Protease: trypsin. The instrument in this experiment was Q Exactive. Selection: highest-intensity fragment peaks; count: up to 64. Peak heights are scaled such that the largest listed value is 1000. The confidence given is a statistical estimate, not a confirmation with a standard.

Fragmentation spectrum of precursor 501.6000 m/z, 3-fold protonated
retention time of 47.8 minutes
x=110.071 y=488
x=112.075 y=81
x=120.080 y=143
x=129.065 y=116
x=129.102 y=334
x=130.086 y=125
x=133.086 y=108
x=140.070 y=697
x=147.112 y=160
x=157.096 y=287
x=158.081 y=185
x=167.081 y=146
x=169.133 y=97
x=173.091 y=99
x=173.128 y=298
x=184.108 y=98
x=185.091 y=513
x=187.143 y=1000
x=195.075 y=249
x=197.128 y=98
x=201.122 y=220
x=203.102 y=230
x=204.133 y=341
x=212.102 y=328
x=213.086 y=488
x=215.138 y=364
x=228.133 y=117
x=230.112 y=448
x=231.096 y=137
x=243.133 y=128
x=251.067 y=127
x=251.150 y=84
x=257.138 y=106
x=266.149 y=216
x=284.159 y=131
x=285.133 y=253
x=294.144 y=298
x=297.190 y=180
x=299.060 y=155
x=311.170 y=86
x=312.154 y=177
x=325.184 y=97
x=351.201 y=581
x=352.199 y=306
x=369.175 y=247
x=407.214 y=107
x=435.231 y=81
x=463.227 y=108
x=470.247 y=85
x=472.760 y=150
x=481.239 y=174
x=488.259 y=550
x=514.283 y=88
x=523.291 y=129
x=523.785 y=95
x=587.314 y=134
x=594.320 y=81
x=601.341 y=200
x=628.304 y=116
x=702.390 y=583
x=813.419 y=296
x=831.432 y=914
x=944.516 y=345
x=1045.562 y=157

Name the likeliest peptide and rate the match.
ETVGATLETLHFGK
Confidence in the match: near certain

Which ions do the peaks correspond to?
147.112 is y1 | 204.133 is y2 | 351.201 is y3 | 488.259 is y4 | 601.341 is y5 | 702.390 is y6 | 831.432 is y7 | 944.516 is y8 | 472.760 is y8^2+ | 1045.562 is y9 | 587.314 is y11^2+ | 231.096 is b2 | 129.102 is y1-H2O | 130.086 is y1-NH3 | 470.247 is y4-H2O | 813.419 is y7-H2O | 407.214 is y7-H2O^2+ | 514.283 is y9-H2O^2+ | 213.086 is b2-H2O | 312.154 is b3-H2O | 369.175 is b4-H2O | 203.102 is a2 | 129.065 is int(GA) | 157.096 is int(VG) | 173.091 is int(AT) | 173.128 is int(TV-CO) | 187.143 is int(TL-CO) | 197.128 is int(TL-H2O) | 201.122 is int(TV) | 212.102 is int(GAT-H2O) | 215.138 is int(TL) | 228.133 is int(VGA) | 230.112 is int(GAT) | 243.133 is int(LE) | 251.150 is int(LH) | 257.138 is int(HF-CO) | 285.133 is int(HF) | 352.199 is int(TLH) | 481.239 is int(ETLH) | 110.071 is imm(H) | 120.080 is imm(F)